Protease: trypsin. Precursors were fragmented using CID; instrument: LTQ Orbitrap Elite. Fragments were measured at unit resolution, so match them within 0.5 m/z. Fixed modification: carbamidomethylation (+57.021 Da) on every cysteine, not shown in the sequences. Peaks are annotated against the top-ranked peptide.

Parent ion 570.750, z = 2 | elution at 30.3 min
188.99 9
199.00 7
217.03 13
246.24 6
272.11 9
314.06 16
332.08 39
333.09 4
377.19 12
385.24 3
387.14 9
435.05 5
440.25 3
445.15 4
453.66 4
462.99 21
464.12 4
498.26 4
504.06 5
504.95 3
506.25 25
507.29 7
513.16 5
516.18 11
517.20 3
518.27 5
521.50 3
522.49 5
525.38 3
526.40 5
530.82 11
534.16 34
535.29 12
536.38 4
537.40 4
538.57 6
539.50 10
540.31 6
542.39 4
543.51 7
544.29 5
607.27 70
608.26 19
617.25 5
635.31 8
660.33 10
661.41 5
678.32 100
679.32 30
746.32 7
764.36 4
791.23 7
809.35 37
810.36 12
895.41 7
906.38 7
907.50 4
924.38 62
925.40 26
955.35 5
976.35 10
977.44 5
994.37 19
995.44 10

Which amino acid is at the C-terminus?
Lysine, K.

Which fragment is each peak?
246.24: y2 +VK
377.19: y3 +M
506.25: y4 +E
607.27: y5 +T
678.32: y6 +A
809.35: y7 +M
924.38: y8 +D
513.16: y9^2 +T
217.03: b2 +DT
332.08: b3 +D
534.16: b5 +MA
635.31: b6 +T
764.36: b7 +E
895.41: b8 +M
994.37: b9 +V
660.33: y6-18
906.38: y8-18
199.00: b2-18
314.06: b3-18
445.15: b4-18
516.18: b5-18
617.25: b6-18
746.32: b7-18
976.35: b9-18
188.99: a2
435.05: a4
462.99: b4 or y8^2
507.29: y4 M+1
517.20: b5-18 M+1
535.29: b5 M+1
608.26: y5 M+1
661.41: y6-18 M+1
679.32: y6 M+1
810.36: y7 M+1
907.50: y8-18 M+1
925.40: y8 M+1
977.44: b9-18 M+1
995.44: b9 M+1

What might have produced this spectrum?
DTDMATEMVK (prob. 0.99)